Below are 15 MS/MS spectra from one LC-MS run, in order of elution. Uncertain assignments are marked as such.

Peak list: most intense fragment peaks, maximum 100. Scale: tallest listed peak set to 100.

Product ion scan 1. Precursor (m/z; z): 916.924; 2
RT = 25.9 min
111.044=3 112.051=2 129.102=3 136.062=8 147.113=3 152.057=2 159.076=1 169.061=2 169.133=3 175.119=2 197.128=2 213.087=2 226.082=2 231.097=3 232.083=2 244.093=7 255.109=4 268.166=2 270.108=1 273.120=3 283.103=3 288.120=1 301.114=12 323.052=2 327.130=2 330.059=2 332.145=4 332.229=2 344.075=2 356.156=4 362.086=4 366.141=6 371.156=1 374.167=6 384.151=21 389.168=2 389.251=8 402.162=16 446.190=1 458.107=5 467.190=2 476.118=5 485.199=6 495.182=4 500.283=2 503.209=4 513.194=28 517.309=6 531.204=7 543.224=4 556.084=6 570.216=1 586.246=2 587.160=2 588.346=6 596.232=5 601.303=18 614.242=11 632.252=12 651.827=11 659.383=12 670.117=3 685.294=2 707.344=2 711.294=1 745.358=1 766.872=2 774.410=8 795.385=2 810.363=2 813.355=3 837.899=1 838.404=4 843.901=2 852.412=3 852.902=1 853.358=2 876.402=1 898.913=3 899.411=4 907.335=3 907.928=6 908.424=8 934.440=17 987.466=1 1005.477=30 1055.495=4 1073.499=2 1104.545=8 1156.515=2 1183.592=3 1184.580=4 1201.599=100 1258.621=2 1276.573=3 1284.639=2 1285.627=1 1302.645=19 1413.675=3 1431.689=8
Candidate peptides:
- (ac)-SGGGTETPVAC(cam)DAAQGGKK [confident, 99%]
PTMs: acetylation on the N-terminus and carbamidomethylation on C11
Calculated mass: 1831.8370 Da
Share of listed intensity explained: 79%
Interpreted peaks: y1+ (147.113); y3+ (332.229); y4+ (389.251); y5+ (517.309); y6+ (588.346); y7+ (659.383); y8+ (774.410); y9+ (934.440); y10+ (1005.477); y11+ (1104.545); y12+ (1201.599); y12++ (601.303); y13+ (1302.645); y13++ (651.827); y14+ (1431.689); y15++ (766.872); y16++ (795.385); y18++ (852.412); b3+ (244.093); b4+ (301.114); b5+ (402.162); b6+ (531.204); b7+ (632.252); b10+ (899.411); y1-H2O+ (129.102); y5-NH3+ (500.283); y10-H2O+ (987.466); y12-H2O+ (1183.592); y12-NH3+ (1184.580); y13-H2O+ (1284.639); y13-NH3+ (1285.627); y14-H2O+ (1413.675); y14-H2O++ (707.344); b2-H2O+ (169.061); b3-H2O+ (226.082); b4-H2O+ (283.103); b5-H2O+ (384.151); b6-H2O+ (513.194); b7-H2O+ (614.242); b8-H2O+ (711.294); b9-H2O+ (810.363); a2+ (159.076); a4+ (273.120); a5+ (374.167); a6+ (503.209); parent-H2O++ (907.928); PV-CO internal (169.133); PV internal (197.128); TE-H2O internal (213.087); TE internal (231.097); PVA internal (268.166); GTE-H2O internal (270.108); GTE internal (288.120); TET internal (332.145); GTET internal (389.168); PVAC(cam)D internal (543.224); parent-H2O++ M+1 (908.424)

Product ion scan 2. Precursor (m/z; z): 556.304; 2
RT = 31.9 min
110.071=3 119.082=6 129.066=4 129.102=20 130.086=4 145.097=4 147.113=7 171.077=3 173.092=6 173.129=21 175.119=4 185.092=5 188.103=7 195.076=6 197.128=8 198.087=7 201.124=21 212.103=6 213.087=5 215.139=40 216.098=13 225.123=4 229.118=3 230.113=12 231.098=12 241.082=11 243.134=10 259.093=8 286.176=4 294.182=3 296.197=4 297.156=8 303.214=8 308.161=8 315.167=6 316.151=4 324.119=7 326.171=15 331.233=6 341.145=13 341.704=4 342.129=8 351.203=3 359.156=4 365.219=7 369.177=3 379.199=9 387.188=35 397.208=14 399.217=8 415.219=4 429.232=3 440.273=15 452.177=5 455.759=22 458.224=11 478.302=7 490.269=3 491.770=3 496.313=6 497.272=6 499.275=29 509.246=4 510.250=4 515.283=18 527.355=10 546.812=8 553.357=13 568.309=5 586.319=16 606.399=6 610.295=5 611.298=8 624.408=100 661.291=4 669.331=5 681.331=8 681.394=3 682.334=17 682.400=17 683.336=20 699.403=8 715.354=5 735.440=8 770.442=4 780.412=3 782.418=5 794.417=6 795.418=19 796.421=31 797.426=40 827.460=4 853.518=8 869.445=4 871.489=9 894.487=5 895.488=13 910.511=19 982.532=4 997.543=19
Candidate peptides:
- EETQPPVALK [leaning, 80%]
- another sequence or form [doubtful, 20%]
Interpreted peaks: y1+ (147.113); y3+ (331.233); y5+ (527.355); y6+ (624.408); y8+ (853.518); b2+ (259.093); y1-H2O+ (129.102); y1-NH3+ (130.086); y7-NH3+ (735.440); b2-H2O+ (241.082); b3-H2O+ (342.129); a2+ (231.098)
Probably mixed in: LSLDELHRK/2 at m/z 555.82, with b2+ (201.124); y2+ (303.214); b4+ (429.232); y3+ (440.273); y4+ (553.357); y5+ (682.400); y6+ (797.426); y7+ (910.511); y8+ (997.543)

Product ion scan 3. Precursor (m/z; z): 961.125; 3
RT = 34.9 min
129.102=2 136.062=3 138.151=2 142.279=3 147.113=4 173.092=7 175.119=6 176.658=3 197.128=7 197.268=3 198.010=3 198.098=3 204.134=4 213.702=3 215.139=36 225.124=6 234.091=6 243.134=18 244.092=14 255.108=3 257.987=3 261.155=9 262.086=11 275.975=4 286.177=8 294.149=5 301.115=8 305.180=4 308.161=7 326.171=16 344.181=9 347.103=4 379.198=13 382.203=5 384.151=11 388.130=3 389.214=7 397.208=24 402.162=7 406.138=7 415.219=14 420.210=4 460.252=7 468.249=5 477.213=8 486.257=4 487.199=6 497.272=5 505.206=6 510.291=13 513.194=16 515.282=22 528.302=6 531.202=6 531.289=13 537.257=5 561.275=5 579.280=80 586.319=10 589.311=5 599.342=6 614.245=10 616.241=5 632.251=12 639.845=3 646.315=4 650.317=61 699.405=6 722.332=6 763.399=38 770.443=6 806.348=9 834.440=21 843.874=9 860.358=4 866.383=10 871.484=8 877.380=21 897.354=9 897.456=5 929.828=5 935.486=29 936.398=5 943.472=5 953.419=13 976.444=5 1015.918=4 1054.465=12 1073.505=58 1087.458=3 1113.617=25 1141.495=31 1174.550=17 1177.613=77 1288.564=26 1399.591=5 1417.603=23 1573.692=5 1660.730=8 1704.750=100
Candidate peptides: unknown

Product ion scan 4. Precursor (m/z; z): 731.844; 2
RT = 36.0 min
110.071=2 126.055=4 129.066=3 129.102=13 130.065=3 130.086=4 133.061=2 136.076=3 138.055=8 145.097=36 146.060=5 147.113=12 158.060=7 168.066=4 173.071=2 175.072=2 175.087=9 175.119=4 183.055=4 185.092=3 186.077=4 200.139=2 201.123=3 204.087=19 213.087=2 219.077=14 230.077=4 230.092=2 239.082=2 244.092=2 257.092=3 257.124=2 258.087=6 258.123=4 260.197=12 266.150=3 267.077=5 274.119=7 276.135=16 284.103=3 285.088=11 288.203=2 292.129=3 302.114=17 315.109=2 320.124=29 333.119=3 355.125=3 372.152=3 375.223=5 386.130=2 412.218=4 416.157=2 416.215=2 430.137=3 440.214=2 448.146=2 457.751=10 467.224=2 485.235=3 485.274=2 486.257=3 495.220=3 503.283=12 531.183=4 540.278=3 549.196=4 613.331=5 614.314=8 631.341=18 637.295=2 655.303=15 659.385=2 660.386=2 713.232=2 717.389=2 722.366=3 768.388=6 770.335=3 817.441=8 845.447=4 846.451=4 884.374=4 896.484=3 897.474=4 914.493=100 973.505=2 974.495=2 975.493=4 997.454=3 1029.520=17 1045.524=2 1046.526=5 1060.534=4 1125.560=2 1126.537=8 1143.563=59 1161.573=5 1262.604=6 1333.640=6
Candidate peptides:
- DWTSQQQQNSIK [fairly confident, 90%]
PTMs: none
Calculated mass: 1461.6848 Da
Share of listed intensity explained: 11%
Interpreted peaks: y1+ (147.113); y2+ (260.197); y6+ (717.389); y7+ (845.447); y8+ (973.505); y9+ (1060.534); b2+ (302.114); y1-H2O+ (129.102); y1-NH3+ (130.086); b2-H2O+ (284.103); a2+ (274.119)
Probably mixed in: KATDAEADVASLNR/2 at m/z 730.87, with y1+ (175.119); b2+ (200.139); b4+ (416.215); y6+ (659.385); y9+ (974.495); y10+ (1045.524)

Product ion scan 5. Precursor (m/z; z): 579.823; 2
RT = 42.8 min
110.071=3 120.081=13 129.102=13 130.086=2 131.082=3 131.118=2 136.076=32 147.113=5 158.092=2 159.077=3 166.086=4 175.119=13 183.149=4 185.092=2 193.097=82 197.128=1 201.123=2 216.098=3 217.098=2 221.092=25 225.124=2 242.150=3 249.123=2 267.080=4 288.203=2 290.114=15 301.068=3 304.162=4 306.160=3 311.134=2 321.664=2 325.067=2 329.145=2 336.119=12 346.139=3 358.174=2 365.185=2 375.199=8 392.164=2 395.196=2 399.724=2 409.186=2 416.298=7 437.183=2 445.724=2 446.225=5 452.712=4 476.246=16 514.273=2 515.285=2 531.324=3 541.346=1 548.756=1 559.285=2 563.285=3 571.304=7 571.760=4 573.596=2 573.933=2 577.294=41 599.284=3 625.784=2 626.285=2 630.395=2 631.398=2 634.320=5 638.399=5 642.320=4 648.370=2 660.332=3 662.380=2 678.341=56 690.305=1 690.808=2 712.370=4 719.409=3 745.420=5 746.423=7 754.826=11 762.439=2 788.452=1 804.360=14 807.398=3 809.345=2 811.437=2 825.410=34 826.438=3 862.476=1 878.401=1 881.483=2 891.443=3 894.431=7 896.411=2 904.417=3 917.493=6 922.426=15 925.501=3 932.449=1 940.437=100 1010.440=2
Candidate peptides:
- LQEEIVNSVK [fairly confident, 90%]
PTMs: none
Calculated mass: 1157.6292 Da
Share of listed intensity explained: 6%
Interpreted peaks: y1+ (147.113); y7+ (788.452); y8+ (917.493); b2+ (242.150); b7+ (826.438); y1-H2O+ (129.102); y1-NH3+ (130.086); y9-H2O++ (514.273); b2-NH3+ (225.124); parent-NH3++ (571.304)

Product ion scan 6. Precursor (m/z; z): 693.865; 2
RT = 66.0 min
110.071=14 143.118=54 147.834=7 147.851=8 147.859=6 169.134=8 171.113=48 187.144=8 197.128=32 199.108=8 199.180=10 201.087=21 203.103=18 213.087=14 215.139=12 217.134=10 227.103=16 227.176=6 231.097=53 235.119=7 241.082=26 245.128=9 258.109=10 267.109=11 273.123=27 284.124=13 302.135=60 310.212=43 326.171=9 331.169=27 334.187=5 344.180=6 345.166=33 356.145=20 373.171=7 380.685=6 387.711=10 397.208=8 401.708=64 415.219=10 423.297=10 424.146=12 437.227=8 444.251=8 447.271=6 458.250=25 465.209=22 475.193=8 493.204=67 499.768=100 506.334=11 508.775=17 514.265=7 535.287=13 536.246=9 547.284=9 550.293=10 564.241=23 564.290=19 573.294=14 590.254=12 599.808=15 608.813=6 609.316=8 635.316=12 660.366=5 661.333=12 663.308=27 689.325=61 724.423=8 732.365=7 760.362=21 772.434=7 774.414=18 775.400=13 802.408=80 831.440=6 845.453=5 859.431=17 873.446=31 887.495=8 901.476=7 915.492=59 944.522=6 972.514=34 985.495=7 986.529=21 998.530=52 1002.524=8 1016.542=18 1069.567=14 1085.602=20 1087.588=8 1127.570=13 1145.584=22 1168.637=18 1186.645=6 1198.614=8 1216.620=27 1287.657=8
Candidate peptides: unidentified

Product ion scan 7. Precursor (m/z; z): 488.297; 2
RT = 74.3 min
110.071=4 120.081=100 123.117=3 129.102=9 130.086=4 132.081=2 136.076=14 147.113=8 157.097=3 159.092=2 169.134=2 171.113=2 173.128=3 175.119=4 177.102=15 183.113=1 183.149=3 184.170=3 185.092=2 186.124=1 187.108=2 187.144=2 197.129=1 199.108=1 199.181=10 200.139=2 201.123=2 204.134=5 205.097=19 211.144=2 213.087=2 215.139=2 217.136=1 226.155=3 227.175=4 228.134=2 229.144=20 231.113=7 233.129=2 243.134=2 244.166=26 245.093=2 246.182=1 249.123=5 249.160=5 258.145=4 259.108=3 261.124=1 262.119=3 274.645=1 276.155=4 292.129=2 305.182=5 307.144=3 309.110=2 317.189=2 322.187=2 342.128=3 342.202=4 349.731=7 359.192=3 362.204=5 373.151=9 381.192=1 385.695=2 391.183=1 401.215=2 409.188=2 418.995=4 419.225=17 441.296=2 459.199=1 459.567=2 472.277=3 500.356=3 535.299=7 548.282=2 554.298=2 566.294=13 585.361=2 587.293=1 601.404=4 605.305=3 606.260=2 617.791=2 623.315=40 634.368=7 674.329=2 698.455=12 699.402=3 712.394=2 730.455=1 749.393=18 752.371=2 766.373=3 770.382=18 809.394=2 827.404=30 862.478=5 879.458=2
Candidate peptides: unassigned
Several fragments fit a peptide of similar m/z: FGFGFGGTGK/2 at m/z 487.74, with y1+ (147.113); y2+ (204.134); b2+ (205.097); y3+ (305.182); y4+ (362.204); b4+ (409.188); y5+ (419.225); y6+ (566.294); y7+ (623.315); y8+ (770.382); y9+ (827.404)

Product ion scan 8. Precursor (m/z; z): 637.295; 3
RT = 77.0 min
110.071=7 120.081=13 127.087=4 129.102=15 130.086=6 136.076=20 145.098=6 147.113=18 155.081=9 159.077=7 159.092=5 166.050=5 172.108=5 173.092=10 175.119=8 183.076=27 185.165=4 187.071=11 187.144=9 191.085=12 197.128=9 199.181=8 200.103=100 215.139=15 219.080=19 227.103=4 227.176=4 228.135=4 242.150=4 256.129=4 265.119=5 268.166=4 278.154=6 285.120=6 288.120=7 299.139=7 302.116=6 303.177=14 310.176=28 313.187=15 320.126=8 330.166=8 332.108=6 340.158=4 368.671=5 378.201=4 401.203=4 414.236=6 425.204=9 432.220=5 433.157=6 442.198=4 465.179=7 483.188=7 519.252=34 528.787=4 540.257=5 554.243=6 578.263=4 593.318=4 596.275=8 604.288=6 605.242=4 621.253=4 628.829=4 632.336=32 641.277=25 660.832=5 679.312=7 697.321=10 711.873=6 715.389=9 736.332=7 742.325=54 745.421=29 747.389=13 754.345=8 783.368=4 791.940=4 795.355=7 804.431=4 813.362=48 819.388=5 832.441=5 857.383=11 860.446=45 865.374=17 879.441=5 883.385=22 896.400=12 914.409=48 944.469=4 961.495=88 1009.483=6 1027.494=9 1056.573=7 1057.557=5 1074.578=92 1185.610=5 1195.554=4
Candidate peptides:
- M(ox)ATYLTGELTATSEDYK [confident, 99%]
PTMs: oxidation on M1
Calculated mass: 1908.8663 Da
Share of listed intensity explained: 39%
Interpreted peaks: y1+ (147.113); y2+ (310.176); y3+ (425.204); y4+ (554.243); y5+ (641.277); y6+ (742.325); y7+ (813.362); y8+ (914.409); y9+ (1027.494); b2+ (219.080); b3+ (320.126); b4+ (483.188); b5+ (596.275); b6+ (697.321); b7+ (754.345); b8+ (883.385); y1-H2O+ (129.102); y1-NH3+ (130.086); y7-H2O+ (795.355); y8-H2O+ (896.400); y9-H2O+ (1009.483); y11-H2O+ (1195.554); b2-CH4SO+ (155.081); b3-CH4SO+ (256.129); b3-H2O+ (302.116); b4-H2O+ (465.179); b5-H2O+ (578.263); b6-H2O+ (679.312); b7-H2O+ (736.332); b8-CH4SO+ (819.388); b8-H2O+ (865.374); a2+ (191.085); TGE internal (288.120); SED internal (332.108); TYL internal (378.201); LTGE internal (401.203); TSED internal (433.157); imm(Y) (136.076)
Probably mixed in: AQLTDLLSEQR/2 at m/z 637.34, with y1+ (175.119); b2+ (200.103); y2+ (303.177); b3+ (313.187); b4+ (414.236); y3+ (432.220); y4+ (519.252); y5+ (632.336); y6+ (745.421); y7+ (860.446); y8+ (961.495); y9+ (1074.578)

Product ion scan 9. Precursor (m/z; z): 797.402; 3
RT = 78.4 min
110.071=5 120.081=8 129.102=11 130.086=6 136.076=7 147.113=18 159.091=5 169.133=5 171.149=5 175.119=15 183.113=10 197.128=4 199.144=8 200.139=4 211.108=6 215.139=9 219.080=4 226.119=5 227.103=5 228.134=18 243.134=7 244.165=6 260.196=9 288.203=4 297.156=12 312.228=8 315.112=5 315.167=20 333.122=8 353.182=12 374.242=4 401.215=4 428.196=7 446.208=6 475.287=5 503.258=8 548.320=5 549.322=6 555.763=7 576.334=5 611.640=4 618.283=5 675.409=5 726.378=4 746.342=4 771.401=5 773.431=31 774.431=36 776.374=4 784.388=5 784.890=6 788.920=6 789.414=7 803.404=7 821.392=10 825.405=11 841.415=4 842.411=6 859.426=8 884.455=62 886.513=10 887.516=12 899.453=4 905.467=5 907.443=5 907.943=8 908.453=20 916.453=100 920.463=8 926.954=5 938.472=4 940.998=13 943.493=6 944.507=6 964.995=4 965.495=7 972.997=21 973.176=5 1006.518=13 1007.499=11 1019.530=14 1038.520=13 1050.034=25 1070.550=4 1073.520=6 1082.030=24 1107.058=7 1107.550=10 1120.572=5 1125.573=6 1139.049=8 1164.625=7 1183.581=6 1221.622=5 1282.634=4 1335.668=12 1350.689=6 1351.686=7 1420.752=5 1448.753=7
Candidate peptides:
- LNSMLPEAERLEPFSM(ox)KPER [fairly confident, 90%]
PTMs: oxidation on M16
Calculated mass: 2389.1770 Da
Share of listed intensity explained: 45%
Interpreted peaks: y1+ (175.119); y3+ (401.215); y8+ (1007.499); y13++ (803.404); y15++ (916.453); y16++ (972.997); y17++ (1038.520); y18++ (1082.030); y19++ (1139.049); b2+ (228.134); b3+ (315.167); b4+ (446.208); y15-CH4SO++ (884.455); y15-H2O++ (907.443); y15-NH3++ (907.943); y16-CH4SO++ (940.998); y17-CH4SO++ (1006.518); y18-CH4SO++ (1050.034); y18-NH3++ (1073.520); y19-CH4SO++ (1107.058); b2-NH3+ (211.108); b3-H2O+ (297.156); b4-H2O+ (428.196); a2+ (200.139); NSM-H2O internal (315.112); NSM internal (333.122); imm(F) (120.081); y19-CH4SO++ M+1 (1107.550)
Probably mixed in: FRGPFTDVVTTNLK/2 at m/z 797.93, with y1+ (147.113); y2+ (260.196); y3+ (374.242); y4+ (475.287); y5+ (576.334); y6+ (675.409); b7+ (821.392); b8+ (920.463); b9+ (1019.530); b10+ (1120.572); b11+ (1221.622); b12+ (1335.668); b13+ (1448.753)

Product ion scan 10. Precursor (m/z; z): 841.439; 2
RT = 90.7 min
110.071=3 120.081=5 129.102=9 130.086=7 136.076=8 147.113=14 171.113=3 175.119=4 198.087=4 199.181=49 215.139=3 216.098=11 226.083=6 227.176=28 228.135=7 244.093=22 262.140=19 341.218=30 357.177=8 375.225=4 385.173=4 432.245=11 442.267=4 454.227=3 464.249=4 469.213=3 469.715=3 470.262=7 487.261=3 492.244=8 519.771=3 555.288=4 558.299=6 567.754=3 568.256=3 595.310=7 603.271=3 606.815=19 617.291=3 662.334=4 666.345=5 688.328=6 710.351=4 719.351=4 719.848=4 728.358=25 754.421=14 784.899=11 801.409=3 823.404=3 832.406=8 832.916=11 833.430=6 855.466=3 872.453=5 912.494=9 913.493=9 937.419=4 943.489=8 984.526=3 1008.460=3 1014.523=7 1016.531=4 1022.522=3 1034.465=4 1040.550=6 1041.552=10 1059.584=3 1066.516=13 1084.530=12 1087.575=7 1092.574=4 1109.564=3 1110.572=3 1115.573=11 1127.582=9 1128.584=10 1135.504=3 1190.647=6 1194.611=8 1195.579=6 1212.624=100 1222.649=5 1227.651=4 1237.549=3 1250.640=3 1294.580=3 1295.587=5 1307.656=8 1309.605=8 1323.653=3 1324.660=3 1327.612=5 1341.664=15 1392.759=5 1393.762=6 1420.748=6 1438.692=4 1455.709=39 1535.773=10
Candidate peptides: no reliable match

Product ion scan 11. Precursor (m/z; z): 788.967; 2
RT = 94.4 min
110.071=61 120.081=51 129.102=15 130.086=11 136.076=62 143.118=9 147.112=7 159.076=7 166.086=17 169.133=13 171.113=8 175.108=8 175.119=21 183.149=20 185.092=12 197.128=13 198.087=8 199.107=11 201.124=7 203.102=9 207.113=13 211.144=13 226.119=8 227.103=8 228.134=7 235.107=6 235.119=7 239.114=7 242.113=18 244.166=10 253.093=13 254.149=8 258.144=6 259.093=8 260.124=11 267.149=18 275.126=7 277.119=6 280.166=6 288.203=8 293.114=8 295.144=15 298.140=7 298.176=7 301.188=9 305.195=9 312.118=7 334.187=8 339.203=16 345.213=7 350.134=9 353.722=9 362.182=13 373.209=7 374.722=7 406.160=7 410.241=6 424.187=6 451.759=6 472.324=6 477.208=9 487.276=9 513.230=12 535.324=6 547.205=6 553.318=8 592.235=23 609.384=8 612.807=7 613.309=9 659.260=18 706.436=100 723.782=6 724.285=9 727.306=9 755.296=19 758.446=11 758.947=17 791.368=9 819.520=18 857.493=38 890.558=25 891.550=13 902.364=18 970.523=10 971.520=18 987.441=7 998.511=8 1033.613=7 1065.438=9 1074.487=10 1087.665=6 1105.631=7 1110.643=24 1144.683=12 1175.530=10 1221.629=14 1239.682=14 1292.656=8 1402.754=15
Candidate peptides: none found

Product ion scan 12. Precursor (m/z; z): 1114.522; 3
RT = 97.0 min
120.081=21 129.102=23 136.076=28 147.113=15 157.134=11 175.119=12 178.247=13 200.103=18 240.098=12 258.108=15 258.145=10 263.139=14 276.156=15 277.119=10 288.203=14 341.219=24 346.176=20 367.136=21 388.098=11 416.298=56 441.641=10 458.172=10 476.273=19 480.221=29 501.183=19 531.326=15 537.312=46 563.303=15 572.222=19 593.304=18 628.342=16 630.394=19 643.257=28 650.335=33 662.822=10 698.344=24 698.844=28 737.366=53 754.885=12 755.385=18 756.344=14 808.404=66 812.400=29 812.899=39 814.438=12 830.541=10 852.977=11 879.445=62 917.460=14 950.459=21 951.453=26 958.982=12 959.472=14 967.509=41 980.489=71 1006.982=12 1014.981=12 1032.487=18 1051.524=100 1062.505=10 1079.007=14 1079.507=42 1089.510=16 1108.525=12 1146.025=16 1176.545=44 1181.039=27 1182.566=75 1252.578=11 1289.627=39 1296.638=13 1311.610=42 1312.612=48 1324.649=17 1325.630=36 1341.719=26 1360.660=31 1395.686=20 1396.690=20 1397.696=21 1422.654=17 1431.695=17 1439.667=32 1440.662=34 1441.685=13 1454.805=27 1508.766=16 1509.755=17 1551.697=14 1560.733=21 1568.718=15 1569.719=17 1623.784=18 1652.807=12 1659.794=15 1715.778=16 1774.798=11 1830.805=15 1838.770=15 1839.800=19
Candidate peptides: unidentified

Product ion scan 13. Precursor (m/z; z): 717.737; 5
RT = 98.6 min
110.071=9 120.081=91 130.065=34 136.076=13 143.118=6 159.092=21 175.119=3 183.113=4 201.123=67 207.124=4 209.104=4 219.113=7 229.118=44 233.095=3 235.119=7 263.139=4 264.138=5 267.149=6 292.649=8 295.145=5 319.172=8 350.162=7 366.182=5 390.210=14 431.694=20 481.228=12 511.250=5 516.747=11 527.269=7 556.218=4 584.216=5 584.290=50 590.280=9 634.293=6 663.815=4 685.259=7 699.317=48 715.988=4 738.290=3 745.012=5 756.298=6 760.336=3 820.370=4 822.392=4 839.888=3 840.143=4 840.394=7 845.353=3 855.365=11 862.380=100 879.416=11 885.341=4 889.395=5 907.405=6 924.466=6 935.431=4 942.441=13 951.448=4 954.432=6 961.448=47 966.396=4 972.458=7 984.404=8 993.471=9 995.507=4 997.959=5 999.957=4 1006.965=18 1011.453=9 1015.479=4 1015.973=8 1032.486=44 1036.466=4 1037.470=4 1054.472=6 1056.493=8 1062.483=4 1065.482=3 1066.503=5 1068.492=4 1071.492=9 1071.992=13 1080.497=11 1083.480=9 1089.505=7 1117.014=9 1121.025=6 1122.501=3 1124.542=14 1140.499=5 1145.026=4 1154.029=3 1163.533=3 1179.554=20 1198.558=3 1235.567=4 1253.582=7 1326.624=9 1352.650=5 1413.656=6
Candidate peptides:
- VEMEDAHTAVVGIPHGLDNWSFFAVYDGHAGSR [confident, 99%]
PTMs: none
Calculated mass: 3583.6579 Da
Share of listed intensity explained: 70%
Interpreted peaks: y1+ (175.119); y3+ (319.172); y4+ (390.210); y5+ (527.269); y5++ (264.138); y6+ (584.290); y6++ (292.649); y7+ (699.317); y7++ (350.162); y8+ (862.380); y8++ (431.694); y9+ (961.448); y9++ (481.228); y10+ (1032.486); y10++ (516.747); y11+ (1179.554); y11++ (590.280); y12+ (1326.624); y12++ (663.815); y13+ (1413.656); y18++ (999.957); y19++ (1068.492); y20++ (1117.014); y20+++ (745.012); b2+ (229.118); b9+ (984.404); b10+ (1083.480); b13+ (1352.650); b16++ (822.392); b19++ (993.471); b30+++ (1089.505); y8-NH3+ (845.353); b9-H2O+ (966.396); b21-H2O++ (1121.025); a2+ (201.123); PH-CO internal (207.124); AH internal (209.104); FA internal (219.113); PH internal (235.119); VY internal (263.139); FF-CO internal (267.149); FF internal (295.145); FFA internal (366.182); PHGLDN internal (634.293); imm(H) (110.071); imm(F) (120.081); imm(Y) (136.076); imm(W) (159.092)

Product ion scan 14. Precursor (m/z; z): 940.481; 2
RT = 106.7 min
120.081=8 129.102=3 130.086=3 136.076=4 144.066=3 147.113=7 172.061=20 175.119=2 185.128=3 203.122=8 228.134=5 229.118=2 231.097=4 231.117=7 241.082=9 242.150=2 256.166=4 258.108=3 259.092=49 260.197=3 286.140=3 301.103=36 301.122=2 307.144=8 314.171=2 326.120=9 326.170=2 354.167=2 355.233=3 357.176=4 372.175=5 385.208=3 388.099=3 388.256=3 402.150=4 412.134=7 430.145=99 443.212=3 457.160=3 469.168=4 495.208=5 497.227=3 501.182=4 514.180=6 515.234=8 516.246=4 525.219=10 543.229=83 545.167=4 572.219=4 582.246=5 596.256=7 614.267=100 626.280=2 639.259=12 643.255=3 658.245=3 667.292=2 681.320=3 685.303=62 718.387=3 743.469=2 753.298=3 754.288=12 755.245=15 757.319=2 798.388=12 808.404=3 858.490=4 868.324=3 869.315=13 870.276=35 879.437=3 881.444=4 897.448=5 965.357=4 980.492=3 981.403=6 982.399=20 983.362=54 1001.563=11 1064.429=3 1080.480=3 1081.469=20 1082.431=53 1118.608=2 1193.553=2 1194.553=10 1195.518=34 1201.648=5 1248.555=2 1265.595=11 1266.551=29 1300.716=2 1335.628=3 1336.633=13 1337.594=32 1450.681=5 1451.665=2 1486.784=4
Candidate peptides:
- MVVDAVM(ox)M(ox)LDELLQLK [fairly confident, 90%]
PTMs: oxidation on M7 and oxidation on M8
Calculated mass: 1878.9505 Da
Share of listed intensity explained: 8%
Interpreted peaks: y1+ (147.113); y2+ (260.197); y3+ (388.256); y6+ (743.469); y7+ (858.490); y9+ (1118.608); y12++ (718.387); b2+ (231.117); b5+ (516.246); b11+ (1266.551); y1-H2O+ (129.102); y1-NH3+ (130.086); y10-CH4SO+ (1201.648); y11-CH4SO+ (1300.716); y13-CH4SO+ (1486.784); b11-H2O+ (1248.555); a2+ (203.122)

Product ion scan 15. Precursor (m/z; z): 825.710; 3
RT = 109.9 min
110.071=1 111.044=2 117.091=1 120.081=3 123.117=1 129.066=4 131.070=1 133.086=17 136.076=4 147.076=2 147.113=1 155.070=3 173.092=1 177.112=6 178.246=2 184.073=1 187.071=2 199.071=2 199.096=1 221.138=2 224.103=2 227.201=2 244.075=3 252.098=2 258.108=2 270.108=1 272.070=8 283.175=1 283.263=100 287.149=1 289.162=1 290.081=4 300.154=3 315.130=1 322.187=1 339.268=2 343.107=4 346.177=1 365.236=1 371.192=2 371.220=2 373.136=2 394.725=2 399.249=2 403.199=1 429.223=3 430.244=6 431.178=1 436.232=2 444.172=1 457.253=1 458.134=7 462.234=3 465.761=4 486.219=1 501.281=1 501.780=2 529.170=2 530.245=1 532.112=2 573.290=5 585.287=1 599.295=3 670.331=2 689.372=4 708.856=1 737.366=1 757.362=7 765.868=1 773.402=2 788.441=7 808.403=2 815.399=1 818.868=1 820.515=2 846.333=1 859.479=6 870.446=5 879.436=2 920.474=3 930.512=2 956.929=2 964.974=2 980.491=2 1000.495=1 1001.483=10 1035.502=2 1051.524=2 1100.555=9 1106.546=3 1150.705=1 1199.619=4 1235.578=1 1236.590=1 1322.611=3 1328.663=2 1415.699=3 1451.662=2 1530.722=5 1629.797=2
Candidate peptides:
- EC(cam)ADAGELVDSEVVMLSAHWEK [confident, 99%]
PTMs: carbamidomethylation on C2
Calculated mass: 2474.1094 Da
Share of listed intensity explained: 28%
Interpreted peaks: y1+ (147.113); y3+ (462.234); y4+ (599.295); y4++ (300.154); y5+ (670.331); y6+ (757.362); y7+ (870.446); y8+ (1001.483); y9+ (1100.555); y10+ (1199.619); y11+ (1328.663); y12+ (1415.699); y13+ (1530.722); y13++ (765.868); y14+ (1629.797); y14++ (815.399); y17++ (964.974); y18++ (1000.495); b2+ (290.081); b8+ (846.333); b2-H2O+ (272.070); b3-H2O+ (343.107); b4-H2O+ (458.134); b5-H2O+ (529.170); ADA internal (258.108); ADAG internal (315.130); AGEL internal (371.192); DAGE internal (373.136); MLSA internal (403.199); VDSE internal (431.178); imm(H) (110.071)
Probably mixed in: ALHPAAAGVAAAASTEFENAESEADFSIHFNR/4 at m/z 826.14, with y2+ (289.162); b3+ (322.187); y3+ (436.232); y4+ (573.290); b8+ (689.372); y6+ (773.402); b9+ (788.441); b10+ (859.479); y7+ (920.474); b11+ (930.512); y8+ (1035.502); y10+ (1235.578); y11+ (1322.611); y12+ (1451.662)

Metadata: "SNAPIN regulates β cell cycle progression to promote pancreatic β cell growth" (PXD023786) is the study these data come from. The sample material stems from Mus musculus. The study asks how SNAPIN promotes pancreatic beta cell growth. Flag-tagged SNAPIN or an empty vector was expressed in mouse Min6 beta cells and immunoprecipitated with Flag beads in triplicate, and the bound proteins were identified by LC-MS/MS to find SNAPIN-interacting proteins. Digestion of the proteins employed trypsin. Spectra were acquired by HCD fragmentation; the instrument was Orbitrap Fusion Lumos.